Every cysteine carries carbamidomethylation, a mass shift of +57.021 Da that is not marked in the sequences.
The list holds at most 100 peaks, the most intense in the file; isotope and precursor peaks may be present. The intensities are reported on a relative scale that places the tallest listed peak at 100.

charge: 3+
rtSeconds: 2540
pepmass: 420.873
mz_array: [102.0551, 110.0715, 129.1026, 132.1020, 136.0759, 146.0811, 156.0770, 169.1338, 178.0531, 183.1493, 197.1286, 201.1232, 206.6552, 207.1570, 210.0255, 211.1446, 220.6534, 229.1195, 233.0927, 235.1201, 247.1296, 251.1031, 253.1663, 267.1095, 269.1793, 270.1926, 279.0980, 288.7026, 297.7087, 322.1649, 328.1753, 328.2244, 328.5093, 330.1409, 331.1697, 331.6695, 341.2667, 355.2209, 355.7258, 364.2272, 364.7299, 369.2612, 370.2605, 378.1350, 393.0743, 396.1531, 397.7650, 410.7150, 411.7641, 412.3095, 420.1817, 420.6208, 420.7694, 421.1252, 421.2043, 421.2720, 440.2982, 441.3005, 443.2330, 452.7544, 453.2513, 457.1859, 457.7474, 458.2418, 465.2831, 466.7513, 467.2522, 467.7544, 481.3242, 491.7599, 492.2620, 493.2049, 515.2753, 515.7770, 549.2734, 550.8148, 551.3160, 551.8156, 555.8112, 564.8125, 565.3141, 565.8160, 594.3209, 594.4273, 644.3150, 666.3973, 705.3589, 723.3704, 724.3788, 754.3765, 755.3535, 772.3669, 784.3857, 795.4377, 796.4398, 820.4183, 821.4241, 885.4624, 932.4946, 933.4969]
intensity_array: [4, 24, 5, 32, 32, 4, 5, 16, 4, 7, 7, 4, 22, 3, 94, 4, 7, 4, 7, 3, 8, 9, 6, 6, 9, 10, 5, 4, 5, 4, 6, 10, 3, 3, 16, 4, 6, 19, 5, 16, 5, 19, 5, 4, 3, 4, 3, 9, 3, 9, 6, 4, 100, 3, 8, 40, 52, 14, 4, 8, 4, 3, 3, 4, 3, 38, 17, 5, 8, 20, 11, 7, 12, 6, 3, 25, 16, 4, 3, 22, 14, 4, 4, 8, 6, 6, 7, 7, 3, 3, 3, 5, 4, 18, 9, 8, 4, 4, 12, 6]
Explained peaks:
- 156.0770: y1
- 330.1409: y3
- 644.3150: y5
- 885.4624: y7
- 443.2330: y7^2+
- 491.7599: y8^2+
- 328.1753: y8^3+
- 549.2734: y9^2+
- 279.0980: b2
- 755.3535: y6-NH3
- 251.1031: a2
- 110.0715: imm(H)
- 136.0759: imm(Y)
- 328.5093: y8^3+ iso1
- 492.2620: y8^2+ iso1
Match: YDPLQWKSSH (very strong, 99%)
Formula: C58H81N15O17
Share of listed intensity explained: 13%
Bonds covered: 6 of 9
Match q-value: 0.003
Protein: Secretogranin-1 (CHGB, P05060)
Protein positions: 526-535
Species: Homo sapiens
Precursor neutral mass: 1259.597 Da
Residues whose order the peaks leave open: L4-Q5, W6-K7

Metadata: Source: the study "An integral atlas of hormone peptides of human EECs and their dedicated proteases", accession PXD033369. Sample source (organism): Homo sapiens. Human ileum-derived organoids with doxycycline-inducible NEUROG3 were differentiated into enteroendocrine cells to study prohormone processing. CRISPR-Cas9 knockouts of hormone-processing proteases (PCSK1, PCSK2, PCSK1/PCSK2, CPE, CPB1 and others) were compared with parental and wild-type sibling clones by peptidomics of intracellular lysates and stimulated secretomes, in technical triplicates. Sample conditions: genotype: wild type. Protease: none. The instrument used was Orbitrap Exploris 480.